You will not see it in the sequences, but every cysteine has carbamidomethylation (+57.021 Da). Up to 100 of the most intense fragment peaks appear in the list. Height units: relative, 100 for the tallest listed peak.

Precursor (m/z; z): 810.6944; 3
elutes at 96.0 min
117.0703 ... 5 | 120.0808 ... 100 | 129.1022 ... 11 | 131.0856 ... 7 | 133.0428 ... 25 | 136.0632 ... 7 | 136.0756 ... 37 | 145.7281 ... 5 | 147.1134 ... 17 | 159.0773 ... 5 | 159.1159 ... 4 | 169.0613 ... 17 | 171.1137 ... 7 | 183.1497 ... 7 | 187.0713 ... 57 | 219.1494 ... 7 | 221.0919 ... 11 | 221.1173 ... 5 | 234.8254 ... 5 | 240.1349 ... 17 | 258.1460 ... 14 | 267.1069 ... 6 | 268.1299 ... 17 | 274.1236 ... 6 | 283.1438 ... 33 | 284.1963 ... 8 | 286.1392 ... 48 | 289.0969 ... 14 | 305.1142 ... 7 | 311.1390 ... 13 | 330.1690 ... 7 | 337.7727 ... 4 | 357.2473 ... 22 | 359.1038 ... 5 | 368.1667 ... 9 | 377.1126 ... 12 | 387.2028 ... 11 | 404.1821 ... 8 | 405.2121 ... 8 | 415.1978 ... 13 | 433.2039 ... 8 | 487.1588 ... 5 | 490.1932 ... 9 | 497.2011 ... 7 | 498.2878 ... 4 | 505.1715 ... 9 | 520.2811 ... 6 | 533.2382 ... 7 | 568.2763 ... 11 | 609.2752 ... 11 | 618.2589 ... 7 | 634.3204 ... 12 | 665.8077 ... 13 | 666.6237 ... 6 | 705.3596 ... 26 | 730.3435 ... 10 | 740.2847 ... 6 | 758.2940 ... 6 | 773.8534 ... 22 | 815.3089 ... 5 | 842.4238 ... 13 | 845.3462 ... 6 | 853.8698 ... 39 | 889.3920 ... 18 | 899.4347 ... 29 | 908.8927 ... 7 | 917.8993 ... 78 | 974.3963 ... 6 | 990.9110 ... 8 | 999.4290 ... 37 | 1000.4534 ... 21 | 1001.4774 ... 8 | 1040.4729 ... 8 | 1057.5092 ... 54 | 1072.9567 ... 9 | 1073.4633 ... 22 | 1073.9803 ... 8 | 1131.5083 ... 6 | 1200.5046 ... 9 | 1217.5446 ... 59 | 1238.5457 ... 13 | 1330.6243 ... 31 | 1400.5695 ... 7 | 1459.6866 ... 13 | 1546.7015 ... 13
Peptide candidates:
#1 EGVFYGACSELCGTGHANM(diox)PIK, 0.90
Modifications: dioxidation on M19; Mass error: +6.7 ppm; Matched intensity: 80%; Backbone bonds with an ion: 18 of 21; From protein: Cytochrome c oxidase subunit 2 (COX2, P00410); Protein's organism: Saccharomyces cerevisiae; Neutral mass: 2429.061 Da
Peak labels: immonium F (120.0808), y1-H2O (129.1022), immonium C(cam) (133.0428), immonium Y (136.0756), y1 (147.1134), a2 (159.0773), b2-H2O (169.0613), b2 (187.0713), YG internal (221.0919), a3 (258.1460), b3-H2O (268.1299), LC internal (274.1236), FY-CO internal (283.1438), b3 (286.1392), GAC internal (289.0969), FY internal (311.1390), SEL internal (330.1690), y3 (357.2473), CSE-H2O internal (359.1038), CSE internal (377.1126), a4 (405.2121), b4-H2O (415.1978), b4 (433.2039), CSEL internal (490.1932), y4 (520.2811), y11(2+) (609.2752), y5 (634.3204), y12(2+) (665.8077), y6 (705.3596), y13(2+) (730.3435), y14(2+) (773.8534), y7 (842.4238), y15-NH3(2+) (845.3462), y15(2+) (853.8698), y16(2+) (889.3920), y8 (899.4347), y17-H2O(2+) (908.8927), y17(2+) (917.8993), y18-NH3(2+) (990.9110), y18(2+) (999.4290), y10-NH3 (1040.4729), y10 (1057.5092), y19(2+) (1072.9567), y19(2+) isotope (1073.4633), y11-NH3 (1200.5046), y11 (1217.5446), y12 (1330.6243), y13 (1459.6866), y14 (1546.7015)

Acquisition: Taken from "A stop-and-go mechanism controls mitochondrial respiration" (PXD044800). Sample organism: Saccharomyces cerevisiae. Conditions of this sample: material: mitochondria. Digestion: trypsin. Mass spectrometer: Orbitrap Exploris 480.